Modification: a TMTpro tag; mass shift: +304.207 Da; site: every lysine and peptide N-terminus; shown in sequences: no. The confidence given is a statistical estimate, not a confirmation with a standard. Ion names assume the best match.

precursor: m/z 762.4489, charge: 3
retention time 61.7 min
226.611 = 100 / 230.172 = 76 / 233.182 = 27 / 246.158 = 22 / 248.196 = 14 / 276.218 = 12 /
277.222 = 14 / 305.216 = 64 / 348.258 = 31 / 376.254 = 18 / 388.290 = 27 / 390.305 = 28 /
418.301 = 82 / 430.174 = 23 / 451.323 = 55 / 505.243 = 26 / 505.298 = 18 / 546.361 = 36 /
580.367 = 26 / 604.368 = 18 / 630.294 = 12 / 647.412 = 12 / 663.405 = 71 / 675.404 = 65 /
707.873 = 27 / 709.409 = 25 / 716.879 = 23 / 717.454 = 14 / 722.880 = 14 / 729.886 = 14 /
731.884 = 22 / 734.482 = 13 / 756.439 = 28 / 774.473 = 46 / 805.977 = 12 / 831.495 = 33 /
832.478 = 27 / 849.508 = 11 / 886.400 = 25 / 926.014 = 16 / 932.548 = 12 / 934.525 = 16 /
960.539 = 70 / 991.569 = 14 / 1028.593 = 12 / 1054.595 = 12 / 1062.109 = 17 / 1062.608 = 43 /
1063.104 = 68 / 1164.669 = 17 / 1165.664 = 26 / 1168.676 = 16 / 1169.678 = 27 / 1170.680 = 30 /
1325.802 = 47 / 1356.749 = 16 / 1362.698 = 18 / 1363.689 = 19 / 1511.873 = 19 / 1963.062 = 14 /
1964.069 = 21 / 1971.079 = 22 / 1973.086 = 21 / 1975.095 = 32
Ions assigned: 305.216 (intact tag), 390.305 (a1), 418.301 (b1), 451.323 (y1), 546.361 (b2), 580.367 (y2), 647.412 (a3), 663.405 (y6^2), 675.404 (b3), 709.409 (y3), 756.439 (y8^2), 774.473 (b4), 805.977 (y9^2), 831.495 (b5), 926.014 (y11-17^2), 932.548 (a6), 934.525 (y11^2), 960.539 (b6), 1325.802 (y6), 1511.873 (y8)
What it could be: {"IQEVGEPSKEEK": 0.99}
Modified residues: only the fixed ones
Elemental formula: C82[13C]21H172N18[15N]6O32
Calculated mass: 2284.3096 Da
Precursor mass error: +6.7 ppm
Intensity explained: 42%
Protein: Translocation protein SEC62 (Sec62, Q8BU14)
Protein's organism: Mus musculus
Neutral mass: 2284.325 Da
Residues the ladder does not order: P7-K9

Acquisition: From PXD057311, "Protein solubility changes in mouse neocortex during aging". Species sampled: Mus musculus. Experimental condition: run type: fraction series; material: neocortex; fraction: basic pH fraction 64. Cleavage enzyme: trypsin. Mass spectrometer Orbitrap Exploris 480, fragmentation HCD.